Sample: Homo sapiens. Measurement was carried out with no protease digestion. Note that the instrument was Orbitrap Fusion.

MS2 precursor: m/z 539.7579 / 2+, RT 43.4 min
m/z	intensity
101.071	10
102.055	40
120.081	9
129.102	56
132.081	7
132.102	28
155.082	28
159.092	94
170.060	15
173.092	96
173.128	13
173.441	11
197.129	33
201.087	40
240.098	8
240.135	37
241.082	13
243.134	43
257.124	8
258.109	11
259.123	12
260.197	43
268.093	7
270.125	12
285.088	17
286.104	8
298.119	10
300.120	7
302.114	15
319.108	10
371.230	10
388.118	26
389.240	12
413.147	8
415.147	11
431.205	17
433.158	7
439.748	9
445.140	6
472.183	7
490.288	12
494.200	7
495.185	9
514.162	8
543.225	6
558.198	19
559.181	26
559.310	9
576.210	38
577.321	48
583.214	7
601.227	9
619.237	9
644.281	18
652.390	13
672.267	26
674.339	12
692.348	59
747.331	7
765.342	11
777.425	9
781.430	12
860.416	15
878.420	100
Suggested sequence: AEWDSTEKI - 99%
Modified residues: none
Molecular formula: C47H71N11O18
Theoretical neutral mass: 1077.4979 Da
Mass error: +3.1 ppm
Cleavages seen: 7 of 8
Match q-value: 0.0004
Protein: Rho guanine nucleotide exchange factor 10-like protein (ARHGEF10L, Q9HCE6)
Protein positions: 385-393
Neutral mass: 1077.501 Da
Stretches of unproven order: A1-E2
Fragment matches:
102.055 imm(E)
132.102 y1
159.092 imm(W)
173.092 a2
201.087 b2
260.197 y2
302.114 internal-WD
371.230 y3-18
389.240 y3
431.205 y7-17(2+)
433.158 internal-DSTE
490.288 y4
559.310 y5-18
577.321 y5
672.267 b6-18
674.339 y6-18
692.348 y6
860.416 y7-18
878.420 y7